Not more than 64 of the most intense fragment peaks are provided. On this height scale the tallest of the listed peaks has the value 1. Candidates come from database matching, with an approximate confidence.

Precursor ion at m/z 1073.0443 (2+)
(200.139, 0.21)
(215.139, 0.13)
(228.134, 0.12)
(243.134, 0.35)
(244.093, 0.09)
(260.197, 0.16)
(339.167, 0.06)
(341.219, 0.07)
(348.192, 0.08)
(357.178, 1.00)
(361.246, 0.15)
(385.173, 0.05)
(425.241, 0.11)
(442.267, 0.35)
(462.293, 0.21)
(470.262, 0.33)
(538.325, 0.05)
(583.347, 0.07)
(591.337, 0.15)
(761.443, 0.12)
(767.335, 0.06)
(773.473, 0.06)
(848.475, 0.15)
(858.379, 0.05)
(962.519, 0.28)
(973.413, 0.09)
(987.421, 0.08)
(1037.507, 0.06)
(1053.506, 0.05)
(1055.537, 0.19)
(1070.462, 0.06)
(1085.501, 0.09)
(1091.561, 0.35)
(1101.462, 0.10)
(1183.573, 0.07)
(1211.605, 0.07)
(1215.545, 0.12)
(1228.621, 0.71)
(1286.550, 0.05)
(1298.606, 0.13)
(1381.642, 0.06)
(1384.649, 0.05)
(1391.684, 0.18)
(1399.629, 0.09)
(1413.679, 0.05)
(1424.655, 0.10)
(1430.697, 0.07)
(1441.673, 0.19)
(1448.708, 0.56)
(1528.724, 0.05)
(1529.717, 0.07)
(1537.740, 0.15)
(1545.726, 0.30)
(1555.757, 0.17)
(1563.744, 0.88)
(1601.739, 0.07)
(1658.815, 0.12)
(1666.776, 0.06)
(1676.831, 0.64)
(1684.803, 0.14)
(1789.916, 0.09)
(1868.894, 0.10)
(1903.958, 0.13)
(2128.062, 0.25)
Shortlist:
1. LENILNGYHENSGIETTLK: very high, 99%
PTMs: none; Monoisotopic mass: 2144.0750 Da; Precursor error: -0.4 ppm; Explained intensity: 62%; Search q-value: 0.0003; Organism: Saccharomyces cerevisiae; Neutral mass: 2144.074 Da; Order taken from the database: L1-E2, L18-K19
Annotated peaks:
| m/z | ion |
|---|---|
| 200.139 | internal-NI-CO |
| 215.139 | a2 |
| 228.134 | internal-NI |
| 243.134 | b2 |
| 244.093 | internal-EN |
| 260.197 | y2 |
| 339.167 | b3-H2O |
| 341.219 | internal-NIL |
| 357.178 | b3 |
| 361.246 | y3 |
| 442.267 | a4 |
| 462.293 | y4 |
| 470.262 | b4 |
| 583.347 | b5 |
| 591.337 | y5 |
| 761.443 | y7 |
| 848.475 | y8 |
| 962.519 | y9 |
| 1037.507 | b9-NH3 |
| 1091.561 | y10 |
| 1183.573 | b10 |
| 1228.621 | y11 |
| 1384.649 | b12 |
| 1391.684 | y12 |
| 1413.679 | a13 |
| 1424.655 | b13-NH3 |
| 1430.697 | y13-H2O |
| 1441.673 | b13 |
| 1448.708 | y13 |
| 1537.740 | b14-NH3 |
| 1545.726 | y14-NH3 |
| 1658.815 | y15-NH3 |
| 1666.776 | b15-NH3 |

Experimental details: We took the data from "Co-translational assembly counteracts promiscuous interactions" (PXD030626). The sample originates from Saccharomyces cerevisiae. The proteins were cleaved with trypsin. MS/MS acquired on Orbitrap Fusion Lumos. Note that fragments of known charge are reported as if singly charged.